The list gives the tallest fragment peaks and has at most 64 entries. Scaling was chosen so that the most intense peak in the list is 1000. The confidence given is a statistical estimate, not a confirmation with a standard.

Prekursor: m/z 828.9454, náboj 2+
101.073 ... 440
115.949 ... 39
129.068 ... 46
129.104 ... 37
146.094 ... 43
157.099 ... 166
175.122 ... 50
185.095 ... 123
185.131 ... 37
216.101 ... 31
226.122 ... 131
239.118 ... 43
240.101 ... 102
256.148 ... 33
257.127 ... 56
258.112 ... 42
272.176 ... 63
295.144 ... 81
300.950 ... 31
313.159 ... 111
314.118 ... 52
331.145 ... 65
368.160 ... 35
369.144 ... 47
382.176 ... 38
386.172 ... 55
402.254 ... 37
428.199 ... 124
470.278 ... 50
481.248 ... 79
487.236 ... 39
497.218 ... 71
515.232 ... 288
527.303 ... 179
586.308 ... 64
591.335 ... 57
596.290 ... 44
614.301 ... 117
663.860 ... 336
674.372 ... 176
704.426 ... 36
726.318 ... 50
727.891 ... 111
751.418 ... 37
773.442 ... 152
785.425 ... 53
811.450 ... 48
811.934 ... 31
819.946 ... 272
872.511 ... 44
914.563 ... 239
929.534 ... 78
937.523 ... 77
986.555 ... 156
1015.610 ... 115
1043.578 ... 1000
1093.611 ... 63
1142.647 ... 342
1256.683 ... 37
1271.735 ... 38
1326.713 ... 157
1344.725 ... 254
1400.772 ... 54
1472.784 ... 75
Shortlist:
1. QQEQQTPIIMLTAR | 90%
Chemical formula: C70H121N21O23S | Theoretical neutral mass: 1655.8665 Da | Matched intensity: 24% | Backbone bonds with an ion: 7 of 13 | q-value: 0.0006 | Protein match: DNA-binding response regulator (ykoG, A0A1D2KQA7) | Position in protein: 69-82 | Protein's organism: Brochothrix thermosphacta | Order not fixed by the main ion series: P7-I8, M10-A13
Marked peaks: {"101.073": "a1", "175.122": "y1", "239.118": "b2-H2O", "240.101": "b2-NH3", "257.127": "b2", "368.160": "b3-H2O", "369.144": "b3-NH3", "386.172": "b3", "591.335": "y5", "704.426": "y6", "726.318": "b6-NH3", "819.946": "precursor-H2O++", "914.563": "y8", "1015.610": "y9", "1271.735": "y11", "1400.772": "y12"}

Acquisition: Sample details: material: bacterial cells; medium: meat simulation medium; time: exponential growth phase. Protein cleavage by trypsin. MS2 spectra: HCD, acquired on Q Exactive HF-X.